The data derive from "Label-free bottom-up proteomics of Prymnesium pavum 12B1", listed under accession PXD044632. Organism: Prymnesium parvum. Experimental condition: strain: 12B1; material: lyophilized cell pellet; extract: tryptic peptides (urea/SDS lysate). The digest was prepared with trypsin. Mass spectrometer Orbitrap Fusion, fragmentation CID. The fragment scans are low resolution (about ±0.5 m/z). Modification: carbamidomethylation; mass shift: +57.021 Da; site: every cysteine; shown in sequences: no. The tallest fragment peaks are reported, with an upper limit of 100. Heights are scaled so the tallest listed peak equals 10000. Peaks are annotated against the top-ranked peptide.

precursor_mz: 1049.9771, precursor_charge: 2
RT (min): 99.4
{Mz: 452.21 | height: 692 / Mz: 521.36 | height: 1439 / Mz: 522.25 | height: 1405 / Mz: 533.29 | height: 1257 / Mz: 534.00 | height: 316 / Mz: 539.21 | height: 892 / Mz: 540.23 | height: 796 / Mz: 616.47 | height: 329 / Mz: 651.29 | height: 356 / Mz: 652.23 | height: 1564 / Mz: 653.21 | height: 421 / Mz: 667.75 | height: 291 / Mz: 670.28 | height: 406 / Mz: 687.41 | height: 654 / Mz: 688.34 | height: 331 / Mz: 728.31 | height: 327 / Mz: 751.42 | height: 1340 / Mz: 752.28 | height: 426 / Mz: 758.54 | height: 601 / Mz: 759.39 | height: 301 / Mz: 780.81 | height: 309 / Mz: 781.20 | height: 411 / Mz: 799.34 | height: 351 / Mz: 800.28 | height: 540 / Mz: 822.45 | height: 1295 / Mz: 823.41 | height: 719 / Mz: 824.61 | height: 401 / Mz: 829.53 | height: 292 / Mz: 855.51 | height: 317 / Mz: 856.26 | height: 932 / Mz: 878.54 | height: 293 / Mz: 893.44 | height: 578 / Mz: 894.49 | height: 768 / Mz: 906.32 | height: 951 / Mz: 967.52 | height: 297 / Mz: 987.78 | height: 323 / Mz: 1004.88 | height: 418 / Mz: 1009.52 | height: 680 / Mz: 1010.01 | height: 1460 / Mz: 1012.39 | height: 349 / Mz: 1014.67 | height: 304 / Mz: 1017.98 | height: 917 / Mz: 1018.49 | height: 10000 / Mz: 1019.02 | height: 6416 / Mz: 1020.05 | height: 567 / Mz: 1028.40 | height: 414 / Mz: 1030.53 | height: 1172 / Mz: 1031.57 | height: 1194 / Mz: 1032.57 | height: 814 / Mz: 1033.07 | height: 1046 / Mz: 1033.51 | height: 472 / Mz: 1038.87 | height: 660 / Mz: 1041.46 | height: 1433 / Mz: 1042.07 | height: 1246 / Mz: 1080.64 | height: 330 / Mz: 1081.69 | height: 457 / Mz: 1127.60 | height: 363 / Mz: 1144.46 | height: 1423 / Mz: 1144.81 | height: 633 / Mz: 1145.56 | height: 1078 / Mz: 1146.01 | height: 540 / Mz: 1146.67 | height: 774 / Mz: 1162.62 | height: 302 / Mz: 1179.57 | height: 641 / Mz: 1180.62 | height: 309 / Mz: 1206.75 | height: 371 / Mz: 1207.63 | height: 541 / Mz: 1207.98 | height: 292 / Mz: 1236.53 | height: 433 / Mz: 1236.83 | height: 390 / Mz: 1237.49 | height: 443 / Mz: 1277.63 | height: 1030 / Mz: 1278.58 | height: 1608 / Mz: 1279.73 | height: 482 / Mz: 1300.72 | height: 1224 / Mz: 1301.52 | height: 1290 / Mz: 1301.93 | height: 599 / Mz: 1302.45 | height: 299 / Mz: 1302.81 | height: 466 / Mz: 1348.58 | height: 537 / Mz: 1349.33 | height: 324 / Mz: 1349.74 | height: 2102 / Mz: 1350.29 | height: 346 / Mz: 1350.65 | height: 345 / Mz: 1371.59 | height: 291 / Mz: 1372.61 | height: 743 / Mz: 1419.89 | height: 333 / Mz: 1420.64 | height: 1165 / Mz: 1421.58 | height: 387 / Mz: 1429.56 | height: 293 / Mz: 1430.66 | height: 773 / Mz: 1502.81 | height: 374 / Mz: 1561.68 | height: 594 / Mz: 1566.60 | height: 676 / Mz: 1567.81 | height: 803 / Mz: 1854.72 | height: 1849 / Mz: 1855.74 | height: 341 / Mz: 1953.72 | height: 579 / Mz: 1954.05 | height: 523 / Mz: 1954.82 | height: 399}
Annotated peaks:
- y5+, 533.29
- y7+, 751.42
- y8+, 822.45
- y9+, 893.44
- y10+, 1030.53
- y11+, 1144.46
- y13+, 1300.72
- y17++, 906.32
- b3+, 452.21
- b4+, 539.21
- b5+, 670.28
- b6+, 799.34
- b7+, 856.26
- b11+, 1277.63
- b12+, 1348.58
- b14+, 1566.60
- y11-NH3+, 1127.60
- b4-H2O+, 521.36
- b5-H2O+, 652.23
- b5-H2O+ iso1, 653.21
- y7+ iso1, 752.28
- y8+ iso1, 823.41
Candidates, best first:
* [Formyl]-FLYSMEGVNHAAAM[Oxidation]TGEVK (fairly high)
PTMs: formylation on the N-terminus and oxidation on M14
Chemical formula: C91H139N23O30S2
Bond coverage: 12 of 18
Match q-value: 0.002
From protein: Ribulose bisphosphate carboxylase large chain (rbcL, Q9GFX2)
Species: Prymnesium parvum
Neutral mass: 2097.940 Da